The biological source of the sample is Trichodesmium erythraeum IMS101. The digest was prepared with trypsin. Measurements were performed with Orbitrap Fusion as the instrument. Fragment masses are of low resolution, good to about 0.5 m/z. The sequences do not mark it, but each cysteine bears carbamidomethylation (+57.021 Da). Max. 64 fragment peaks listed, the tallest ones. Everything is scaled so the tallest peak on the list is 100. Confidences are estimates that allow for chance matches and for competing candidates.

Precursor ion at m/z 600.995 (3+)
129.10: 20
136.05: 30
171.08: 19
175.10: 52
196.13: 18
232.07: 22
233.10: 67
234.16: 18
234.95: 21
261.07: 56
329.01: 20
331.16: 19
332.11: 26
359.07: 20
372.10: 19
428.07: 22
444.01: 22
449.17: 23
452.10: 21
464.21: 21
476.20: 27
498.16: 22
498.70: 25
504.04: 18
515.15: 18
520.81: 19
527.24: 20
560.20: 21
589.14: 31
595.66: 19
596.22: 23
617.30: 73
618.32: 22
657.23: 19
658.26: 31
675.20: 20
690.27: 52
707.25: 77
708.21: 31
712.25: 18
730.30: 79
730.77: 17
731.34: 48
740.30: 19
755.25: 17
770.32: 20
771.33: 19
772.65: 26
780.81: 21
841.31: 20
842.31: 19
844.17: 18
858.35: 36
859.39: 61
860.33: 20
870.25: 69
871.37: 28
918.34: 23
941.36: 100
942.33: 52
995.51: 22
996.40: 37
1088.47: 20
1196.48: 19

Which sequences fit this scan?
QLHNLSIHQLEEIAR (prob. 0.99)

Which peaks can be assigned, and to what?
ion	m/z
y1	175.10
y3	359.07
b4-NH3	476.20
y8++	498.70
y13+++	520.81
b9-H2O++	527.24
y5	617.30
y5 isotope	618.32
b11++	657.23
y6-H2O or y12++	712.25
y6	730.30
y13++	780.81
y7	858.35
y8	995.51